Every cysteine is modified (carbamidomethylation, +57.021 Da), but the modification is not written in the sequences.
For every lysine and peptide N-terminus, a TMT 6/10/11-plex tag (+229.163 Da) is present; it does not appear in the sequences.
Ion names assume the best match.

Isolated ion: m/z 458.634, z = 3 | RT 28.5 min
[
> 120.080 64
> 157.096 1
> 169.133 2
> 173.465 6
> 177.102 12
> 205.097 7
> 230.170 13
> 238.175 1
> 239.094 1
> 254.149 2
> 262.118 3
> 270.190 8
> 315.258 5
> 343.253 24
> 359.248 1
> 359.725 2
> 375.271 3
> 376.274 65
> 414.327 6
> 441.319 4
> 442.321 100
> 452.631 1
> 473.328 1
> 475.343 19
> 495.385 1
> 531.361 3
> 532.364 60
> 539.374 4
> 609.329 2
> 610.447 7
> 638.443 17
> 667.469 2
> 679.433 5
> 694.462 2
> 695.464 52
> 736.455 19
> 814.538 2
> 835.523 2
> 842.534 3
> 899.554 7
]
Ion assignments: y1 +K = 376.274; y2 +V = 475.343; y2²⁺ = 238.175; y3 +G = 532.364; y4 +F = 679.433; y5 +G = 736.455; y6 +V = 835.523; b1 +L = 343.253; b2 +V = 442.321; b3 +P = 539.374; b4 +V = 638.443; b5 +G = 695.464; b6 +F = 842.534; b7 +G = 899.554; y1-NH3 = 359.248; a1 = 315.258; a2 = 414.327; a4 = 610.447; a5 = 667.469; a6 = 814.538; prec-H2O³⁺ = 452.631; int(VG) = 157.096; int(GF-CO) = 177.102; int(GF) = 205.097; int(PVG) = 254.149; int(GFG) = 262.118; F immonium = 120.080; intact tag = 230.170
Assignment: LVPVGFGVK
Certainty: 0.99
Intensity explained: 94%
Cleavages seen: 8 of 8
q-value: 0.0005
Species: Chaetomium thermophilum

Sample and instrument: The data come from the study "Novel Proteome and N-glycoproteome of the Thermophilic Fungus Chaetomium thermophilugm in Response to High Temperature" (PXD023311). The sample comes from Thermochaetoides thermophila. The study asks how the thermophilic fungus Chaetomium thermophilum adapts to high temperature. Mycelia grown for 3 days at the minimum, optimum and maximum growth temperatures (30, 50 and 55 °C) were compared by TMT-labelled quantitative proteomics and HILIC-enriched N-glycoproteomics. Sample details: strain: CGMCC 3.17990; material: mycelium; medium: CCM medium; time: 3 days growth; temperature: 30, 50 and 55 °C mixed in one TMT set; fraction: 16. The digest was prepared with trypsin. Fragmentation: HCD; instrument: Q Exactive Plus.